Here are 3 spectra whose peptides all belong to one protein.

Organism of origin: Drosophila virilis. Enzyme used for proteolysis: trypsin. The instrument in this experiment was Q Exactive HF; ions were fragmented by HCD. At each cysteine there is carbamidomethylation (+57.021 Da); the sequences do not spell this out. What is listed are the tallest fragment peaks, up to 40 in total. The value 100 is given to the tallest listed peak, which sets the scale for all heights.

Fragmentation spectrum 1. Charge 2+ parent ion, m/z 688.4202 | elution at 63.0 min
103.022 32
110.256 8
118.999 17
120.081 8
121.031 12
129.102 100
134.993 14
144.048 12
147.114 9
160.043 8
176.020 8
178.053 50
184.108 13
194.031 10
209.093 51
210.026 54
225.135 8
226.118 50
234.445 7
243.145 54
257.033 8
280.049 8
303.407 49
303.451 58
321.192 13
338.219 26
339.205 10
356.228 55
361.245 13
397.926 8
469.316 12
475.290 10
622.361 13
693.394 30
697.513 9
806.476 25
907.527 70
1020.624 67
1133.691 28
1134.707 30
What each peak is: 147.114 = y1, 361.245 = y3, 475.290 = y4, 622.361 = y5, 693.394 = y6, 806.476 = y7, 907.527 = y8, 1020.624 = y9, 1133.691 = y10, 243.145 = b2, 356.228 = b3, 469.316 = b4, 129.102 = y1-H2O, 225.135 = b2-H2O, 226.118 = b2-NH3, 338.219 = b3-H2O, 339.205 = b3-NH3, 120.081 = immonium F
Best match: NKLLTIAFNTLK
Confidence: confident, 99%

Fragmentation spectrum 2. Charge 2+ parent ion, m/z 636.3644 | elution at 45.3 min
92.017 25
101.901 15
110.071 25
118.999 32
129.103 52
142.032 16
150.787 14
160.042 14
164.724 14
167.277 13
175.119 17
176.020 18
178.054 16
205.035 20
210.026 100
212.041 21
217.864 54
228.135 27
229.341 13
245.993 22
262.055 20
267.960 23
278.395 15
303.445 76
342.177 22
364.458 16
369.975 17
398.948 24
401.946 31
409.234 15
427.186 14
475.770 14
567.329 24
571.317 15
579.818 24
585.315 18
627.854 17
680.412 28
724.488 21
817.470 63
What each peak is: 175.119 = y1, 567.329 = y4, 680.412 = y5, 817.470 = y6, 409.234 = y6++, 579.818 = y9++, 228.135 = b2, 342.177 = b3, 571.317 = y9-NH3++, 627.854 = prec-NH3++, 110.071 = immonium H
Best match: LNNLHLTKYR
Confidence: confident, 99%

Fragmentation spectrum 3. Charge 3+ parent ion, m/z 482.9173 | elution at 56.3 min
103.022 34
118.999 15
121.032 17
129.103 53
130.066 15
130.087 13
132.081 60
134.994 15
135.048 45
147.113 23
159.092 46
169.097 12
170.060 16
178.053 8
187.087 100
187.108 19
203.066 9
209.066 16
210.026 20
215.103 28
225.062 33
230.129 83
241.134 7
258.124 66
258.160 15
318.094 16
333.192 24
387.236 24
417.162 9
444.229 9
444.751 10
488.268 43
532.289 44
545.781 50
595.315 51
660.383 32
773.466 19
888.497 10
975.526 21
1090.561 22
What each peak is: 147.113 = y1, 333.192 = y2, 532.289 = y4, 660.383 = y5, 773.466 = y6, 387.236 = y6++, 888.497 = y7, 444.751 = y7++, 975.526 = y8, 488.268 = y8++, 1090.561 = y9, 545.781 = y9++, 595.315 = y10++, 258.124 = b2, 129.103 = y1-H2O, 130.087 = y1-NH3, 444.229 = y3-NH3, 230.129 = a2, 187.108 = internal-VD-CO, 203.066 = internal-DS, 215.103 = internal-VD, 318.094 = internal-DSD, 417.162 = internal-VDSD, 159.092 = immonium W
Best match: AWVDSDLKAQWK
Confidence: confident, 99%

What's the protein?
Large ribosomal subunit protein eL14 (RpL14, Q95ZE8).

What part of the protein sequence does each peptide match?
LNNLHLTKYR (52-61), AWVDSDLKAQWK (76-87), NKLLTIAFNTLK (120-131).

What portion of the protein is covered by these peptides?
34 of 160 residues; coverage 21%.